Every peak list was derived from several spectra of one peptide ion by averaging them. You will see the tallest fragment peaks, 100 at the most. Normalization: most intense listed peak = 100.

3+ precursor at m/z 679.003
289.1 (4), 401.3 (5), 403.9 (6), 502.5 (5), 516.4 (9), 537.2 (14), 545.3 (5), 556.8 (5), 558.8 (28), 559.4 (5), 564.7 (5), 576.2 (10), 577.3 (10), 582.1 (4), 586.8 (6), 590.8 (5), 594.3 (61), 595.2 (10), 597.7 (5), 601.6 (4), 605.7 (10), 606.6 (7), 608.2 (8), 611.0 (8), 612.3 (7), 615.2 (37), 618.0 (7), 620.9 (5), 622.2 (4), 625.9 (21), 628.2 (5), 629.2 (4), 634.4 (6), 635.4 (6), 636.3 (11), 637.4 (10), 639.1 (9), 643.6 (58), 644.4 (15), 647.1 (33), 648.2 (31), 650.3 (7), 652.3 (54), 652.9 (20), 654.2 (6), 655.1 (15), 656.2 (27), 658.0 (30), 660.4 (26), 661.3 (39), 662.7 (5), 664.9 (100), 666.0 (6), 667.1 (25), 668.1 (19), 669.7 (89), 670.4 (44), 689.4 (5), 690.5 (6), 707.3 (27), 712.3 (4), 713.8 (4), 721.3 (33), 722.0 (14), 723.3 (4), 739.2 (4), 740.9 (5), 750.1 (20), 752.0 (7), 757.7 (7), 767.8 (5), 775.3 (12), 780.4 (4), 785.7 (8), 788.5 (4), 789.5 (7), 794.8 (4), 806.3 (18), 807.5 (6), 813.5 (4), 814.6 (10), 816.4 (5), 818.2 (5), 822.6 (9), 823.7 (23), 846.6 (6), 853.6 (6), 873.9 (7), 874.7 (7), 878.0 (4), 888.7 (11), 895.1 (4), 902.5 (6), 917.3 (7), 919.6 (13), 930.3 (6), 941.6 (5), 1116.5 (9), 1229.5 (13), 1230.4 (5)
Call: M(ox)DGVDQLNNILVIGM(ox)TNR
P(correct): 90%
Other possibilities: none
Modified residues: oxidation on M1 and oxidation on M15
Chemical formula: C83H143N25O30S2
Share of listed intensity explained: 33%
Bonds covered: 8 of 17
From protein: Vesicular-fusion protein sec18 (sec18, Q9P7Q4)
Location: 409-426
Taxon: Schizosaccharomyces pombe
Stretches of unproven order: M1-L7, N8-I10, N17-R18
Ions assigned:
289.1,y2
537.2,y4
558.8,b10++
576.2,y5-H2O
577.3,y5-NH3
594.3,y5
595.2,y5 isotope
615.2,b11++
664.9,b12++
707.3,y6
721.3,b13++
750.1,b14++
775.3,b7
806.3,y7
814.6,b15-H2O++
823.7,b15++
919.6,y8
1116.5,b10
1229.5,b11
1230.4,b11 isotope

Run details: Source species: Schizosaccharomyces pombe. Fragmentation method: CID. Fragments were measured at unit resolution, so match them within 0.5 m/z.